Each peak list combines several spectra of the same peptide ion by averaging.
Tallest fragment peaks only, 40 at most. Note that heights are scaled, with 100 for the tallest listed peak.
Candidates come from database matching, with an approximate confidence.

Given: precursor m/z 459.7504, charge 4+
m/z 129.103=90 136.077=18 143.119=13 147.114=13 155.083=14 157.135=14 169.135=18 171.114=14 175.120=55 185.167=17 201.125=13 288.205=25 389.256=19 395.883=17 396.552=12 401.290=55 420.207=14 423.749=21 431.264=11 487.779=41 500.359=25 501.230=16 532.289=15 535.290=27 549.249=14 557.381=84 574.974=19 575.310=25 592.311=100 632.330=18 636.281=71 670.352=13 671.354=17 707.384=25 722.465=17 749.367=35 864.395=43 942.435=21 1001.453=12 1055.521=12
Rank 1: IGAGPVKVIHDISEMNR (prob. 0.99)
Mods: none
Molecular formula: C79H134N24O24S
Monoisotopic mass: 1834.9724 Da
Bonds covered: 12 of 16
Source protein: Phosphoenolpyruvate synthase (ppsA, P23538)
Peak labels: y5 636.281, y1 175.120, y7 864.395, y6 749.367, y16³⁺ M+1 575.310, y16³⁺ 574.974, b8 722.465, y11²⁺ 671.354, y8²⁺ 501.230, y14³⁺ 532.289, y3 420.207, y4 549.249, b2 171.114, a2 143.119, y8 1001.453

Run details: Material from Escherichia coli was analysed. Fragmentation was carried out by HCD.